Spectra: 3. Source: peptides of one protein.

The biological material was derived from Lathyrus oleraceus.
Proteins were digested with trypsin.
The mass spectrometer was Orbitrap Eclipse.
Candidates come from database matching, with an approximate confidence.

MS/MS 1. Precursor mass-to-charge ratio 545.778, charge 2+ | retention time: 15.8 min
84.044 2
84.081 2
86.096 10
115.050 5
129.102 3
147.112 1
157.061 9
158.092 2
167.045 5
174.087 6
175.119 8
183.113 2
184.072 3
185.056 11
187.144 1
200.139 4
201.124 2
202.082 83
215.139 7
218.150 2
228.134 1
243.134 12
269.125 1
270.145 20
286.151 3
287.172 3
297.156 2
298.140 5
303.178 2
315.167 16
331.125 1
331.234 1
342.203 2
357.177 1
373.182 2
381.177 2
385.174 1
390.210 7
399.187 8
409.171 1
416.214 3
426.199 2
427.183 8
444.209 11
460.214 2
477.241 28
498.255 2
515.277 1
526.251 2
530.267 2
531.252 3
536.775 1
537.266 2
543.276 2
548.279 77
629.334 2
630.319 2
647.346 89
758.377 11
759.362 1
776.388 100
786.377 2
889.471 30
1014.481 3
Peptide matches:
  SNIEVASSQR	near certain
Interpreted peaks: imm E-H2O 84.044, imm L/I 86.096, y1-NH3 158.092, a2 174.087, y1 175.119, b2-H2O 184.072, b2-NH3 185.056, internal NI-CO 200.139, b2 202.082, internal IE-CO 215.139, internal NI 228.134, internal IE 243.134, y2-NH3 286.151, a3 287.172, b3-H2O 297.156, b3-NH3 298.140, y2 303.178, b3 315.167, internal IEV 342.203, internal NIE 357.177, y3-NH3 373.182, y3 390.210, a4 416.214, b4-H2O 426.199, b4-NH3 427.183, b4 444.209, y4-NH3 460.214, y4 477.241, b5-NH3 526.251, y5-H2O 530.267, y5-NH3 531.252, precursor-H2O(2+) 536.775, precursor-NH3(2+) 537.266, b5 543.276, y5 548.279, y6-H2O 629.334, y6-NH3 630.319, y6 647.346, y7-H2O 758.377, y7-NH3 759.362, y7 776.388, y8 889.471

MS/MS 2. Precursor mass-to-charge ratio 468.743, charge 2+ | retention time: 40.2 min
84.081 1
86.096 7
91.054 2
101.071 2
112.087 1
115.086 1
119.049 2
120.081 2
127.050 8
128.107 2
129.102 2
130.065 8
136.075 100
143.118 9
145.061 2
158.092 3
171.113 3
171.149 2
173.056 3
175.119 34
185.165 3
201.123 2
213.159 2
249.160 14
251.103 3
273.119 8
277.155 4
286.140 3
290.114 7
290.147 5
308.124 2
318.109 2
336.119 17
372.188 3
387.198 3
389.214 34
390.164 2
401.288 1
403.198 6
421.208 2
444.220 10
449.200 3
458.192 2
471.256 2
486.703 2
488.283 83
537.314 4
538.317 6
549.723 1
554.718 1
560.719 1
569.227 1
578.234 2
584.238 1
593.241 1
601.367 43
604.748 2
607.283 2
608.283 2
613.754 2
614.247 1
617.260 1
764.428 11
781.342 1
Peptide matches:
  GDYLVVDR	near certain
Interpreted peaks: imm L/I 86.096, imm R-NH3 112.087, imm Y 136.075, a2 145.061, y1-NH3 158.092, b2 173.056, y1 175.119, internal LV-CO 185.165, internal LV 213.159, internal YL-CO 249.160, y2-NH3 273.119, internal YL 277.155, y2 290.147, a3 308.124, b3-H2O 318.109, b3 336.119, y3-NH3 372.188, y3 389.214, a4 421.208, b4 449.200, y4-NH3 471.256, y4 488.283, y5 601.367, y6 764.428

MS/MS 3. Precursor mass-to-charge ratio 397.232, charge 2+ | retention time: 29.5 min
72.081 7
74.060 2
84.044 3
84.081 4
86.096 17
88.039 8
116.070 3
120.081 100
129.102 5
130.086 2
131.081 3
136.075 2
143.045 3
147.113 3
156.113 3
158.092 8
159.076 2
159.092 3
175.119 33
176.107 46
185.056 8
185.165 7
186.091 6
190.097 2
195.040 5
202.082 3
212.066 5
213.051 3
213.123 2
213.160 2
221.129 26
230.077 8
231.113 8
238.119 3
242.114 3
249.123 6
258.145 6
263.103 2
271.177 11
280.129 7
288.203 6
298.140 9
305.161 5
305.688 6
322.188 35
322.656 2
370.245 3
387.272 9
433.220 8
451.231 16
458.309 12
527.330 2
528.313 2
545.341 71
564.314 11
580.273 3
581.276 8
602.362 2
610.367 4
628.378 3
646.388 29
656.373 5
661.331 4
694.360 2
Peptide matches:
  FTSAVLR	near certain
Interpreted peaks: imm V 72.081, imm T 74.060, imm L/I 86.096, imm F 120.081, internal SA-CO 131.081, y1-NH3 158.092, internal SA 159.076, y1 175.119, internal VL-CO 185.165, internal VL 213.160, a2 221.129, b2-H2O 231.113, b2 249.123, internal SAV 258.145, y2-NH3 271.177, y2 288.203, y3-NH3 370.245, y3 387.272, y4 458.309, y5-H2O 527.330, y5-NH3 528.313, y5 545.341, y6-H2O 628.378, y6 646.388

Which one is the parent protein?
Plastid-lipid-associated protein 11 (KIW84_034906, A0A9D4Y424, Pisum sativum).

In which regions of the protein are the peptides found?
SNIEVASSQR (152-161), FTSAVLR (166-172), GDYLVVDR (205-212).

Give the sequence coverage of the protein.
25 out of 219 residues (11%).